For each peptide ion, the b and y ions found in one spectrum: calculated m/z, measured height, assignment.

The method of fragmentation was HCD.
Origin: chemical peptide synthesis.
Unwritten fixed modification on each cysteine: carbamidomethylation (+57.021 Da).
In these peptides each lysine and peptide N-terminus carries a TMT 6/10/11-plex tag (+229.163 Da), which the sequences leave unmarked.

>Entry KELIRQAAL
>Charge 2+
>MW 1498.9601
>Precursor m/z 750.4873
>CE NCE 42
# M/Z rel_int label
132.102 12 y1
203.139 12 y2
471.823 48 b4++
549.874 100 b5++
558.336 38 y5
587.428 41 b1
613.903 25 b6++
649.421 26 b7++
671.420 55 y6
684.940 22 b8++
716.471 49 b2
784.504 57 y7
829.555 32 b3
913.547 23 y8
942.639 25 b4
1098.740 9 b5
$$$$

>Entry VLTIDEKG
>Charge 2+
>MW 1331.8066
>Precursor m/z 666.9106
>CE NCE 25
# M/Z rel_int label
329.239 80 b1
433.297 31 y2
442.323 43 b2
543.370 28 b3
562.340 100 y3
629.395 35 b7++
656.454 24 b4
677.367 34 y4
771.481 86 b5
790.451 26 y5
891.498 38 y6
900.524 16 b6
1004.583 47 y7
$$$$

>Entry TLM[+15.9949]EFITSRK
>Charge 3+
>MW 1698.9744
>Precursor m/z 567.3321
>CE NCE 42
# M/Z rel_int label
266.692 13 y2++
310.208 29 y3++
331.218 58 b1
360.732 10 y4++
376.276 100 y1
417.274 6 y5++
444.302 48 b2
490.808 65 y6++
555.329 26 y7++
591.337 10 b3
720.380 16 b4
720.457 6 y4
833.541 6 y5
867.448 6 b5
980.609 6 y6
1109.652 6 y7
1324.713 13 b9
$$$$